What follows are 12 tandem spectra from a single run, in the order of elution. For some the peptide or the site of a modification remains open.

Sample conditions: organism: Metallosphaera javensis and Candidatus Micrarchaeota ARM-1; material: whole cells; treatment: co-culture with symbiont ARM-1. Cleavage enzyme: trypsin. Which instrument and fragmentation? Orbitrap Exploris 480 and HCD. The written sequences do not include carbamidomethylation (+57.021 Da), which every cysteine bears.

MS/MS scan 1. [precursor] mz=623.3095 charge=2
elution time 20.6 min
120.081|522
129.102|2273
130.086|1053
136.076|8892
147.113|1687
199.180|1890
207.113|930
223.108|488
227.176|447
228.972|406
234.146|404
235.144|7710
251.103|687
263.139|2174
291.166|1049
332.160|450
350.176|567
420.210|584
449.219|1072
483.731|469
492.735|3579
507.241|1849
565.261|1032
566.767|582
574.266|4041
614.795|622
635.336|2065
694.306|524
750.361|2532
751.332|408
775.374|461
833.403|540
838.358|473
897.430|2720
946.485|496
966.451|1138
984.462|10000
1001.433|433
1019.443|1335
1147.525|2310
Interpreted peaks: -
Matches: unassigned

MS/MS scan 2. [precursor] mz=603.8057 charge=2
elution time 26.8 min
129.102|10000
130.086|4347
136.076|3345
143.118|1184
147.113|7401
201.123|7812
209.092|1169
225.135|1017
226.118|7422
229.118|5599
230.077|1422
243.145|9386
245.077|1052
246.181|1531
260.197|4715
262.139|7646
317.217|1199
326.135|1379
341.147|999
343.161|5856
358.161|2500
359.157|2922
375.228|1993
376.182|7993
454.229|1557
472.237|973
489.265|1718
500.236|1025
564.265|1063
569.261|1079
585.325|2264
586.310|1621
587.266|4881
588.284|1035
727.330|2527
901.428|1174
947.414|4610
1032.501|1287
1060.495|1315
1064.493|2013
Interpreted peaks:
y1+: 147.113
y2+: 260.197
y3+: 317.217
y7+: 901.428
y8+: 1064.493
b4+: 564.265
b5+: 727.330
b7+: 947.414
b8+: 1060.495
y1-H2O+: 129.102
y1-NH3+: 130.086
a8+: 1032.501
immonium Y: 136.076
Matches:
1. K(me)YEEYYGIK (90%)
Theoretical neutral mass: 1205.5968 Da; Order not shown by the fragments: none

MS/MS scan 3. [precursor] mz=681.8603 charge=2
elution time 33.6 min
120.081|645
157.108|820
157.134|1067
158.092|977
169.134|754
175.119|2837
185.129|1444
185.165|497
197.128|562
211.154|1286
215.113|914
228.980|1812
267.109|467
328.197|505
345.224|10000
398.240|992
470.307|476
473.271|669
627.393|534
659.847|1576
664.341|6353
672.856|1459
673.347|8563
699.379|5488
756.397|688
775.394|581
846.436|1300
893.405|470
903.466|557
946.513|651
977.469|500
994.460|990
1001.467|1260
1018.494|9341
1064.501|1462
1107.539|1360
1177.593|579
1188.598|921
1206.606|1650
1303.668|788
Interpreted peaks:
y6+: 775.394
y7+: 846.436
y8+: 977.469
y9+: 1064.501
y10+: 1177.593
b2+: 185.129
a2+: 157.134
p-NH3++: 672.856
Matches:
1. ALLSMAEEDRVK at M+1 (90%)
Theoretical neutral mass: 1360.7021 Da; Order not shown by the fragments: A1-L2, E7-K12

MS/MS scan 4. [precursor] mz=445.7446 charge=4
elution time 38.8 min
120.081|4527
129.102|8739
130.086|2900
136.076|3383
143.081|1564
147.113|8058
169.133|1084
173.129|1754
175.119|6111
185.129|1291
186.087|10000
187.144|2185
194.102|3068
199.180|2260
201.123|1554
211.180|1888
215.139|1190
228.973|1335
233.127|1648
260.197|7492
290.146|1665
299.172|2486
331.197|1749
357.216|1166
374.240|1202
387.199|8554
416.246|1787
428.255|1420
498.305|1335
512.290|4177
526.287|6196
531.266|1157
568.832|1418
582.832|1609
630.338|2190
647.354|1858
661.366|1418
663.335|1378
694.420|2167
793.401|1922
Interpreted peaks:
y1+: 175.119
y2+: 290.146
y3+: 387.199
y3++: 194.102
b4+: 498.305
b6+: 694.420
b7++: 416.246
b9++: 526.287
b10++: 582.832
b11++: 647.354
a2+: 199.180
immonium Y: 136.076
Matches:
1. LIRDPVHGYIEVPDR at M+1 (99%)
Theoretical neutral mass: 1777.9475 Da; Order not shown by the fragments: L1-D4, P5-V6, G8-Y9

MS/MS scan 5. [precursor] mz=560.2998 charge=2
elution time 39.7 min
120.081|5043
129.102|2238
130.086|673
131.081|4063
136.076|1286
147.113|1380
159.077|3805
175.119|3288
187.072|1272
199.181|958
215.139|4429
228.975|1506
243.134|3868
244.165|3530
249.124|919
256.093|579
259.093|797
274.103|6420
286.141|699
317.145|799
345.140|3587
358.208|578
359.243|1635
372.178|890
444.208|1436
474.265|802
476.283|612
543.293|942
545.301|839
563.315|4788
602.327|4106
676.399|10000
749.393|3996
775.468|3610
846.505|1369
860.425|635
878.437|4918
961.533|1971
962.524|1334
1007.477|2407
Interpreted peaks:
y1+: 175.119
y4+: 476.283
y5+: 563.315
y6+: 676.399
y7+: 775.468
y8+: 846.505
y9+: 961.533
b2+: 159.077
b3+: 274.103
b4+: 345.140
b5+: 444.208
y3-NH3+: 358.208
y5-H2O+: 545.301
b3-H2O+: 256.093
a2+: 131.081
a4+: 317.145
AD internal: 187.072
TL internal: 215.139
DAV internal: 286.141
Matches:
1. SADAVISTLSR (90%)
Theoretical neutral mass: 1118.5932 Da; Order not shown by the fragments: S1-A2, T8-S10

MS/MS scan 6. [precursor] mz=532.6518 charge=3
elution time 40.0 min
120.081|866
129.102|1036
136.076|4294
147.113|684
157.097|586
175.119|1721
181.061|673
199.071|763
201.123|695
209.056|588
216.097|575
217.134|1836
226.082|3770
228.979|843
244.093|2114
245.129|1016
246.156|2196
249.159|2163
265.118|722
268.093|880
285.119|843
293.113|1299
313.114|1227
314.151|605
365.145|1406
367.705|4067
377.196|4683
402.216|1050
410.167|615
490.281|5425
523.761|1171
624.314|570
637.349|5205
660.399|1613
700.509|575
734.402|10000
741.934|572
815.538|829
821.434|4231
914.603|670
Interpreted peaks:
y1+: 147.113
y6+: 700.509
y7+: 815.538
y8+: 914.603
y11++: 660.399
y12++: 741.934
y1-H2O+: 129.102
a2+: 249.159
immonium Y: 136.076
Matches:
1. LYYEIVDGKIK(me)LK (35%)
2. LYYEIVDGK(me)IKLK (35%)
These differ only in where the modification sits.

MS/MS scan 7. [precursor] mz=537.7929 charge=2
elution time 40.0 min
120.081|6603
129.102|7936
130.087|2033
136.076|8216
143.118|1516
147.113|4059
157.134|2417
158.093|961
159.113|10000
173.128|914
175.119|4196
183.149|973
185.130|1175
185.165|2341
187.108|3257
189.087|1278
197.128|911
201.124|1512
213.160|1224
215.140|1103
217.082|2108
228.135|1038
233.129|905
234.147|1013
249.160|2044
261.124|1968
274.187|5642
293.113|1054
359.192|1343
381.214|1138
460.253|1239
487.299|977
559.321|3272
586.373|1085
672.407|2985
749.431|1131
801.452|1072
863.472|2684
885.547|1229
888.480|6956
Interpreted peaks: -
Matches: unassigned

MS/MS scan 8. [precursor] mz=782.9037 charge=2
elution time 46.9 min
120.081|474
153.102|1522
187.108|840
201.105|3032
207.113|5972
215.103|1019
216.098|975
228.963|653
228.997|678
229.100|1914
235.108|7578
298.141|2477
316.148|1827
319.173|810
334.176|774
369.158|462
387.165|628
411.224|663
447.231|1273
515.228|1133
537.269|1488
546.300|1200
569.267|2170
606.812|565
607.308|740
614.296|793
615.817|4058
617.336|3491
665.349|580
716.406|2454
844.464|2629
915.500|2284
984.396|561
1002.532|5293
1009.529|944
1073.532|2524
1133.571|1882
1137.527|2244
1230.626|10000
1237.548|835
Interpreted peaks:
y3+: 319.173
y4+: 447.231
y5+: 546.300
y6+: 617.336
y7+: 716.406
y8+: 844.464
y9+: 915.500
y10+: 1002.532
y11+: 1133.571
y12+: 1230.626
y12++: 615.817
y13++: 665.349
b2+: 235.108
b3+: 334.176
y12-H2O++: 606.812
y12-NH3++: 607.308
a2+: 207.113
PM-CO internal: 201.105
QS internal: 216.098
PM internal: 229.100
PMSAQ internal: 515.228
PMSAQV internal: 614.296
immonium F: 120.081
Matches:
1. SFVPMSAQVAVQSGR at M+1 (99%)
Theoretical neutral mass: 1562.7875 Da; Order not shown by the fragments: S1-F2, S13-R15

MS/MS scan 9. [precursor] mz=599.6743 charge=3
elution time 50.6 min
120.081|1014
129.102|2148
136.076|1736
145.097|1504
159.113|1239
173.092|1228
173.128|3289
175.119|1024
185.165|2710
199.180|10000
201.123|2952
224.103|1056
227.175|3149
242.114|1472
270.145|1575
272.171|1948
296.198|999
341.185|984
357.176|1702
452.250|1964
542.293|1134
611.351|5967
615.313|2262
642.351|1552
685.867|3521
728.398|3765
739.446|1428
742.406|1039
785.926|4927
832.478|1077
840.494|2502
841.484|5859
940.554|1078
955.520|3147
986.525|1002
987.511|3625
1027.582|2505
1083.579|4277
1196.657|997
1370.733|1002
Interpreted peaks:
y1+: 175.119
y2+: 272.171
y5+: 611.351
y6+: 739.446
y7+: 840.494
y8+: 955.520
y9+: 1083.579
y9++: 542.293
y10+: 1196.657
y11++: 642.351
y12+: 1370.733
y12++: 685.867
y13++: 742.406
y14++: 785.926
b2+: 227.175
b3-H2O+: 296.198
a2+: 199.180
IS-CO internal: 173.128
IS internal: 201.123
IQD internal: 357.176
Matches:
1. IISLSSIQDTKPE(me)VPR (85%)
Theoretical neutral mass: 1796.0044 Da; Order not shown by the fragments: P12-V14

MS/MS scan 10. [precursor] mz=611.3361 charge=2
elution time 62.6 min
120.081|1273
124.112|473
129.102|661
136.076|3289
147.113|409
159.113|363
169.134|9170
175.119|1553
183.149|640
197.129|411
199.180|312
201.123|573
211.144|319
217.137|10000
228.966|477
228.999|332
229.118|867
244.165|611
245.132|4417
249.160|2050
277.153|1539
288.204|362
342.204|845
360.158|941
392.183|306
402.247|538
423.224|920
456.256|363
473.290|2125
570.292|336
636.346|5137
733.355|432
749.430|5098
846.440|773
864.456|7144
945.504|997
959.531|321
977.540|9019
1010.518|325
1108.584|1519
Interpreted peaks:
y1+: 175.119
y2+: 288.204
y3+: 402.247
y5+: 636.346
y6+: 749.430
y7+: 864.456
y8+: 977.540
y9+: 1108.584
b2+: 245.132
y4-NH3+: 456.256
y7-H2O+: 846.440
y8-H2O+: 959.531
a2+: 217.137
LD-CO internal: 201.123
LD internal: 229.118
LY-CO internal: 249.160
LY internal: 277.153
LDL internal: 342.204
MLD internal: 360.158
DLY internal: 392.183
immonium Y: 136.076
Matches:
1. LMLDLYANIR (99%)
Theoretical neutral mass: 1220.6587 Da; Order not shown by the fragments: Y6-A7

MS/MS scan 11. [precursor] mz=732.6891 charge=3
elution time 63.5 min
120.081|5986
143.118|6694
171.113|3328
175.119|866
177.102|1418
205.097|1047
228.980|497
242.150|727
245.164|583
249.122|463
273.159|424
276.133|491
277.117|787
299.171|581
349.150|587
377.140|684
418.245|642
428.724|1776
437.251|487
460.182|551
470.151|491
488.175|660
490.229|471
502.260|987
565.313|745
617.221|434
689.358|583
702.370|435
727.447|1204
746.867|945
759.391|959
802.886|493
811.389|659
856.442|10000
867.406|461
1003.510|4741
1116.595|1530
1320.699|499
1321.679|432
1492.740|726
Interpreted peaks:
y1+: 175.119
y3+: 437.251
y4+: 565.313
y5+: 702.370
y6+: 759.391
y7+: 856.442
y7++: 428.724
y8+: 1003.510
y8++: 502.260
y9+: 1116.595
y12++: 689.358
y13+: 1492.740
y13++: 746.867
y14++: 811.389
b2+: 171.113
b3+: 242.150
b4+: 299.171
y14-NH3++: 802.886
y15-NH3++: 867.406
a2+: 143.118
GF-CO internal: 177.102
GF internal: 205.097
FE-CO internal: 249.122
AGF internal: 276.133
FE internal: 277.117
immonium F: 120.081
Matches:
1. GIAGFEEN(deam)GGFIFPGHQYVR (98%)
Theoretical neutral mass: 2195.0436 Da; Order not shown by the fragments: G1-I2, F5-E6, G9-F11, Y18-V19

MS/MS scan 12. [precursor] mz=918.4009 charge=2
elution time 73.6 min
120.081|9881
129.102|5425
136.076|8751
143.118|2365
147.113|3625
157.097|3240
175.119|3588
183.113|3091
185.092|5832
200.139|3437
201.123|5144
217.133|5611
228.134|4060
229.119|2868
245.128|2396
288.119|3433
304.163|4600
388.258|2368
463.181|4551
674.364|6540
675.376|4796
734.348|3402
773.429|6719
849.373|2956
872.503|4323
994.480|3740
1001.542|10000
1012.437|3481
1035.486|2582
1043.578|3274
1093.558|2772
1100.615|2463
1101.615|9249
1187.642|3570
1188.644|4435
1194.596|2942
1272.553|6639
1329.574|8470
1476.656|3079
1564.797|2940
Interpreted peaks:
y1+: 175.119
y2+: 304.163
y5+: 734.348
y6+: 849.373
y7+: 1012.437
y9+: 1272.553
y10+: 1329.574
y11+: 1476.656
immonium F: 120.081
immonium Y: 136.076
Matches:
1. FDPFGPYYDW(ox)IDER (70%)